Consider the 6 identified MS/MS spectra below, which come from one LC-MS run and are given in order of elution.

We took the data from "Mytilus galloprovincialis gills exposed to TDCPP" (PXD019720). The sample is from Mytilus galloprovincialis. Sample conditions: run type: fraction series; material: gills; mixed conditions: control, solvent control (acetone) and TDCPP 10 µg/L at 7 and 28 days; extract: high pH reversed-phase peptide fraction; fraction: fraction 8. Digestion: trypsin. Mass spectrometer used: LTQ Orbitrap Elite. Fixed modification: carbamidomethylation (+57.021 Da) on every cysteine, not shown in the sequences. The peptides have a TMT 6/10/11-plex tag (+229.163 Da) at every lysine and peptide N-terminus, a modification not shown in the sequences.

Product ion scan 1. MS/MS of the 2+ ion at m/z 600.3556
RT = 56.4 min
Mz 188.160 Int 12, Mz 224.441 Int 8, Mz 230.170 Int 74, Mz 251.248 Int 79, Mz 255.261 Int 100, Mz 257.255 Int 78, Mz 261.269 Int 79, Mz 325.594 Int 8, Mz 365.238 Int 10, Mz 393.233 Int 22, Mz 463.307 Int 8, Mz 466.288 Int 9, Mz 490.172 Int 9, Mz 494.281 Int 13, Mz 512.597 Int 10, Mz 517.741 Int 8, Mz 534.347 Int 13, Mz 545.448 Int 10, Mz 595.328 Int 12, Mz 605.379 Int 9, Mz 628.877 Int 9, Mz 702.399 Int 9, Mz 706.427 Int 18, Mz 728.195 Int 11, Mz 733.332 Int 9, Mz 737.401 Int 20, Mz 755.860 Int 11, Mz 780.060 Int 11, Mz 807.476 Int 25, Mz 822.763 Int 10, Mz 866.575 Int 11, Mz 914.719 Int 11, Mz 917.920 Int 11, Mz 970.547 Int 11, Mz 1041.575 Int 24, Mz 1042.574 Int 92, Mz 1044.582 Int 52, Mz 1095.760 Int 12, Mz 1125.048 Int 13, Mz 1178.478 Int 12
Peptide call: YTTAASK - near certain, 99%
Calculated monoisotopic mass: 1198.6963 Da
Error: +0.3 ppm
Peak annotations:
intact tag: 230.170
a1: 365.238
b1: 393.233
y2: 463.307
a2: 466.288
b2: 494.281
y3: 534.347
b3: 595.328
y4: 605.379
y5: 706.427
b5: 737.401
y6: 807.476

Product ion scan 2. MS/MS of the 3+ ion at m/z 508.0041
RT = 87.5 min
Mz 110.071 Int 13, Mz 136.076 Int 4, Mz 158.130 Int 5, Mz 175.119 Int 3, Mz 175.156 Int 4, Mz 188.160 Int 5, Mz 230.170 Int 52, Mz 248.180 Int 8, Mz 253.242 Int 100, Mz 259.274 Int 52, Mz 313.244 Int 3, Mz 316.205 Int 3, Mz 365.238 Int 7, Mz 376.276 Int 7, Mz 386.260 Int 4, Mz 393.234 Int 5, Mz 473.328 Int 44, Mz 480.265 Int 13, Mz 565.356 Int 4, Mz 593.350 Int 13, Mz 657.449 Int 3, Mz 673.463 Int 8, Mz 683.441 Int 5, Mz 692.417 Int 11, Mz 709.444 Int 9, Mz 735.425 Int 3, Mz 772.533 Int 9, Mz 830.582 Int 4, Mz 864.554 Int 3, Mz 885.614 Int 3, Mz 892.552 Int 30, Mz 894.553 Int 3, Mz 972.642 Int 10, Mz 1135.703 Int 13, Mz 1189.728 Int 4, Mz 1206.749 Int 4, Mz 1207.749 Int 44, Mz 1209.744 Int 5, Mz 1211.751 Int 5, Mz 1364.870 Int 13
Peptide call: YSIVKPK - near certain, 99%
Calculated monoisotopic mass: 1520.9899 Da
Error: +0.4 ppm
Species: Mytilus galloprovincialis
Peak annotations:
imm Y: 136.076
intact tag: 230.170
a1: 365.238
y1: 376.276
b1: 393.234
y2: 473.328
b2: 480.265
a3: 565.356
b3: 593.350
SIVK internal: 657.449
b4: 692.417
y3: 830.582

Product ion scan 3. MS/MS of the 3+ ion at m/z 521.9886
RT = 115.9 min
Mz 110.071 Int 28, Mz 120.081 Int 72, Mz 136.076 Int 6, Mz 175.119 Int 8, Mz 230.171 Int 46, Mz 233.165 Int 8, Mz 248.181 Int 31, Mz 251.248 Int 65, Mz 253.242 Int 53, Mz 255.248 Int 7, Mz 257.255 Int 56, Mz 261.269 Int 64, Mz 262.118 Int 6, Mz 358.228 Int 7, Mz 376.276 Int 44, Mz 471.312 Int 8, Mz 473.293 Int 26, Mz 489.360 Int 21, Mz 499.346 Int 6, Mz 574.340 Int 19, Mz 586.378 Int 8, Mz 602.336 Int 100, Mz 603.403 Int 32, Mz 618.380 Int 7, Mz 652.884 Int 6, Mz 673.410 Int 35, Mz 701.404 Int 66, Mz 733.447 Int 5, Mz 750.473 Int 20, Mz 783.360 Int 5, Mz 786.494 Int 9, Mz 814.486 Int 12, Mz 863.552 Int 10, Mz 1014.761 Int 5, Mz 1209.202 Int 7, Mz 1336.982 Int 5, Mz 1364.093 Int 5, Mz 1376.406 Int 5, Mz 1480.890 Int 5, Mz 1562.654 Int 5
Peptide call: ESGVVIFNLK - near certain, 99%
Calculated monoisotopic mass: 1562.9438 Da
Error: +0.1 ppm
Species: Mytilus galloprovincialis
Peak annotations:
imm F: 120.081
intact tag: 230.171
FN internal: 262.118
y1: 376.276
y2: 489.360
a4: 574.340
y3-NH3: 586.378
b4: 602.336
y3: 603.403
a5: 673.410
b5: 701.404
y4-NH3: 733.447
y4: 750.473
a6: 786.494
b6: 814.486
y5: 863.552

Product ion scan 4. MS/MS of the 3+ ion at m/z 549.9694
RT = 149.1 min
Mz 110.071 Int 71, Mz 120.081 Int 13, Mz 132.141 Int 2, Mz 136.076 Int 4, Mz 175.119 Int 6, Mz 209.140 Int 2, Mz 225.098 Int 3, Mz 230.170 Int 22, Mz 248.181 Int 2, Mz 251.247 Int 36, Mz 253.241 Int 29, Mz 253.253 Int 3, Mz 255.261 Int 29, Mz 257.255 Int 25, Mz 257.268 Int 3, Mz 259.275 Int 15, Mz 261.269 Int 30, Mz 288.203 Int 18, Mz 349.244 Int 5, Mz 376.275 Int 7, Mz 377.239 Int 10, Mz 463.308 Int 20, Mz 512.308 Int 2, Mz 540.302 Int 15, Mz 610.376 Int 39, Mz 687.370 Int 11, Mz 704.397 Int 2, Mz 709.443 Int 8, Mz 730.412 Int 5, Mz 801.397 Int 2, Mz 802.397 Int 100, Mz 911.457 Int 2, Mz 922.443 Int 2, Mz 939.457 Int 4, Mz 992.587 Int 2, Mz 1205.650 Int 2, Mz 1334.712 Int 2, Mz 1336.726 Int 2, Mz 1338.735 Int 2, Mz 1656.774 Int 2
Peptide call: FYFDHVFSK - near certain, 99%
Calculated monoisotopic mass: 1646.8863 Da
Error: +0.1 ppm
Species: Mytilus galloprovincialis
Peak annotations:
imm H: 110.071
imm F: 120.081
imm Y: 136.076
intact tag: 230.170
a1: 349.244
y1: 376.275
b1: 377.239
y2: 463.308
a2: 512.308
b2: 540.302
y3: 610.376
b3: 687.370
y4: 709.443
b4: 802.397
a5: 911.457
b5: 939.457

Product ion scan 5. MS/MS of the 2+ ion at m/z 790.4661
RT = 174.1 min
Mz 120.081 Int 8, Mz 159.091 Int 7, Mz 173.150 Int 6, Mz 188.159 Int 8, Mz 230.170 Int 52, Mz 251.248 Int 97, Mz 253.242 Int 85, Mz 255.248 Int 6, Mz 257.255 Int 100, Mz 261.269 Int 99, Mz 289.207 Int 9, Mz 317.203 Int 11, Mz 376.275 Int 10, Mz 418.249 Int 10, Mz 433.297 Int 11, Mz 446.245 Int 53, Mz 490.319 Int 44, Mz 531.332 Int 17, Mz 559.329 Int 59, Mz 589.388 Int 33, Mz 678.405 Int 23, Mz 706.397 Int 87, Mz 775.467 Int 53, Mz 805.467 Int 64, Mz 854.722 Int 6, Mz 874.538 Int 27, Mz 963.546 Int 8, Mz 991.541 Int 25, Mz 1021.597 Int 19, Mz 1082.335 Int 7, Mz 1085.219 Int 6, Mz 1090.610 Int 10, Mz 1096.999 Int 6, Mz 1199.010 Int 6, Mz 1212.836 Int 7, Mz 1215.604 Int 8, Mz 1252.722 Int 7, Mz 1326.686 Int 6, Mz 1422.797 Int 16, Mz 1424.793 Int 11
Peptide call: SELFVWVGGK - near certain, 99%
Calculated monoisotopic mass: 1578.9176 Da
Error: +0.1 ppm
Species: Mytilus galloprovincialis
Peak annotations:
imm F: 120.081
imm W: 159.091
intact tag: 230.170
a1: 289.207
b1: 317.203
y1: 376.275
a2: 418.249
y2: 433.297
b2: 446.245
y3: 490.319
a3: 531.332
b3: 559.329
y4: 589.388
a4: 678.405
b4: 706.397
y5: 775.467
b5: 805.467
y6: 874.538
a6: 963.546
b6: 991.541
y7: 1021.597
b7: 1090.610

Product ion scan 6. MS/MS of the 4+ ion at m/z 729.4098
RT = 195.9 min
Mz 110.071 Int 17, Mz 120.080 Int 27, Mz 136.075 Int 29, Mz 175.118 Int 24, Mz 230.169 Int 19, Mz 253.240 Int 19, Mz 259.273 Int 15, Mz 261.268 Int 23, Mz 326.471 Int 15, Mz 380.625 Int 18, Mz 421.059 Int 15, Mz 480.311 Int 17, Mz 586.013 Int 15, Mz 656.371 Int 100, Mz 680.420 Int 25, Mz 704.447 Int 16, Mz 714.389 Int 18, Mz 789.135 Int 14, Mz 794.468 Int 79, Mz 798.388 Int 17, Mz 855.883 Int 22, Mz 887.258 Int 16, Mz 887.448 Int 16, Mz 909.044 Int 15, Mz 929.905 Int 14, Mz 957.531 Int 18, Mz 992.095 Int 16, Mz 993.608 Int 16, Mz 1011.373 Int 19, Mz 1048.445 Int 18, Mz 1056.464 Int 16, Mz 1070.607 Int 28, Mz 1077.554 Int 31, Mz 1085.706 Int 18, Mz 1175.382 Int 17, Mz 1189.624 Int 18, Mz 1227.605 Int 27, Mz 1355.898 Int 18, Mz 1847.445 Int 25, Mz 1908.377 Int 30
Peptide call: LHSLNYLLFAIGVGPYRDPAELAR - very likely, 90%
Calculated monoisotopic mass: 2913.6068 Da
Error: +1.1 ppm
Species: Mytilus galloprovincialis
Peak annotations:
imm H: 110.071
imm F: 120.080
imm Y: 136.075
y1: 175.118
intact tag: 230.169
b2: 480.311
y6: 656.371
b4: 680.420
b5: 794.468
b6: 957.531
b7: 1070.607
y11-NH3: 1227.605